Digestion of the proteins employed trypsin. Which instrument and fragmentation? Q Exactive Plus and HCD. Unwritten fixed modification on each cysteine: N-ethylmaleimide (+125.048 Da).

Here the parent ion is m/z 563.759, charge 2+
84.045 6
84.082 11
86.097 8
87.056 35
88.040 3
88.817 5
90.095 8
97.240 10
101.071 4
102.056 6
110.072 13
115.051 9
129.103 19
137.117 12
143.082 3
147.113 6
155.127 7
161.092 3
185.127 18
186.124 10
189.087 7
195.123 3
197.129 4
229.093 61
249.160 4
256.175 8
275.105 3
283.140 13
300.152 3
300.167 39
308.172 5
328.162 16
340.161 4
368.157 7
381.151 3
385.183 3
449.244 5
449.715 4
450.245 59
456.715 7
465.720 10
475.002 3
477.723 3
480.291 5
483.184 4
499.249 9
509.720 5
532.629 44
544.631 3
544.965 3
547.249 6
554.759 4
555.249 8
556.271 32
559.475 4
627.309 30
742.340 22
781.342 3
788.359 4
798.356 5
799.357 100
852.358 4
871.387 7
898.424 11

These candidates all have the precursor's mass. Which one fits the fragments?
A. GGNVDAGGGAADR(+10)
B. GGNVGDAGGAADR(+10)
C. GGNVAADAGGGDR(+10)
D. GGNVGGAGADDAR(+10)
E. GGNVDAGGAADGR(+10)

Choice B (GGNVGDAGGAADR(+10)).

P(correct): 0.99
Identified fragments: a2 at 87.056, Imm-D at 88.040, b2 at 115.051, int AA at 143.082, y1 at 185.127, b3 at 229.093, y2 at 300.152, a4 at 300.167, b4 at 328.162, b5-NH3 at 368.157, b5 at 385.183, y10²⁺ at 449.715, b6-NH3 at 483.184, y5 at 499.249, precursor-H2O²⁺ at 554.759, precursor-NH3²⁺ at 555.249, y6 at 556.271, y7 at 627.309, y8 at 742.340, y9-H2O at 781.342, y9 at 799.357, y10 at 898.424